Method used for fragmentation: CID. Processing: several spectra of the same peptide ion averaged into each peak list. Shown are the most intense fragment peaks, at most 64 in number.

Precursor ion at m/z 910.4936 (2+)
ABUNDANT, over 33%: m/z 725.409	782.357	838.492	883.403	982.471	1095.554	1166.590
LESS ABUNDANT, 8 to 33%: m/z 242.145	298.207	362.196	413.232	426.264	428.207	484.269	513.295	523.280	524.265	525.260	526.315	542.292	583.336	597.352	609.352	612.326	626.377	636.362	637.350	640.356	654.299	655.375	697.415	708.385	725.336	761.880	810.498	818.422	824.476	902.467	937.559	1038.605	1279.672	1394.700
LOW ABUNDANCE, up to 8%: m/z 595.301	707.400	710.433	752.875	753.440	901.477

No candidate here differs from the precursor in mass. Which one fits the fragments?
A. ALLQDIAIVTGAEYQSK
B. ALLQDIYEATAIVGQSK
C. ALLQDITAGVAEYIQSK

A, sequence ALLQDIAIVTGAEYQSK. Matching the b and y ions to the spectrum gives 19 for A, 9 for B and 9 for C.

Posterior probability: 99%
Fragment assignments:
242.145 int LQ
298.207 b3
362.196 y3
413.232 int DIAI
426.264 b4
428.207 int QDIA
523.280 b5-H2O
524.265 b5-NH3
525.260 y4
636.362 b6-H2O
637.350 b6-NH3
654.299 y5
697.415 a7
707.400 b7-H2O
708.385 b7-NH3
725.336 y6
725.409 b7
752.875 y14-H2O^2
761.880 y14^2
782.357 y7
810.498 a8
818.422 y15^2
838.492 b8
883.403 y8
901.477 precursor-H2O^2
937.559 b9
982.471 y9
1038.605 b10
1095.554 y10
1166.590 y11
1279.672 y12
1394.700 y13